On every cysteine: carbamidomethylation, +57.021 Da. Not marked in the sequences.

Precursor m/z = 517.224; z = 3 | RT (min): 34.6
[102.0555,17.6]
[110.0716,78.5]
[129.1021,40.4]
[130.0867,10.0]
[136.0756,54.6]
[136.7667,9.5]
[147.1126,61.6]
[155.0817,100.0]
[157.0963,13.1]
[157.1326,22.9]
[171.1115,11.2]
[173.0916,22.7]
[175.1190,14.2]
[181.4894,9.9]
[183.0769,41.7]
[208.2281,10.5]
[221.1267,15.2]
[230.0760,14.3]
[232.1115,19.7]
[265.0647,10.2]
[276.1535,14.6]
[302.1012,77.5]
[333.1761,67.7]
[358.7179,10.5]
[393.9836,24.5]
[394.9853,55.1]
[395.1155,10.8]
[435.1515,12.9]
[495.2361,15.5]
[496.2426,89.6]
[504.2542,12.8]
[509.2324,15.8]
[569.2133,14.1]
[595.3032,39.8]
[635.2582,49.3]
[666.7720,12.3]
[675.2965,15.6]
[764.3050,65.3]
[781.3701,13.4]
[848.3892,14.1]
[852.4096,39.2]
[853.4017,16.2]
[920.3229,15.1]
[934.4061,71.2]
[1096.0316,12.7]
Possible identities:
#1 EANDMHAGEVYGEK (prob. 99%)
Modified residues: none; Chemical formula: C64H96N18O25S; Theoretical neutral mass: 1548.6515 Da; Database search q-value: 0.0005; Residues the ladder does not order: E1-A2, N3-M5, G8-E9
Peak identities:
[102.0555,17.6] [a1]
[110.0716,78.5] [immonium H]
[129.1021,40.4] [y1-H2O]
[130.0867,10.0] [y1-NH3]
[136.0756,54.6] [immonium Y]
[136.7667,9.5] [?]
[147.1126,61.6] [y1]
[155.0817,100.0] [?]
[157.0963,13.1] [?]
[157.1326,22.9] [?]
[171.1115,11.2] [?]
[173.0916,22.7] [a2]
[175.1190,14.2] [?]
[181.4894,9.9] [?]
[183.0769,41.7] [b2-H2O]
[208.2281,10.5] [?]
[221.1267,15.2] [?]
[230.0760,14.3] [internal ND]
[232.1115,19.7] [?]
[265.0647,10.2] [?]
[276.1535,14.6] [y2]
[302.1012,77.5] [?]
[333.1761,67.7] [y3]
[358.7179,10.5] [?]
[393.9836,24.5] [?]
[394.9853,55.1] [?]
[395.1155,10.8] [?]
[435.1515,12.9] [?]
[495.2361,15.5] [y9^2]
[496.2426,89.6] [y4]
[504.2542,12.8] [?]
[509.2324,15.8] [?]
[569.2133,14.1] [?]
[595.3032,39.8] [y5]
[635.2582,49.3] [?]
[666.7720,12.3] [y12-NH3^2]
[675.2965,15.6] [y12^2]
[764.3050,65.3] [?]
[781.3701,13.4] [y7]
[848.3892,14.1] [?]
[852.4096,39.2] [y8]
[853.4017,16.2] [?]
[920.3229,15.1] [?]
[934.4061,71.2] [?]
[1096.0316,12.7] [?]

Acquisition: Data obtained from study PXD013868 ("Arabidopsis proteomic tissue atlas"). Organism of origin: Arabidopsis thaliana. Experimental condition: strain: Columbia-0; genotype: wild type. Protease used: trypsin. How were the spectra acquired? On Q Exactive HF, using HCD.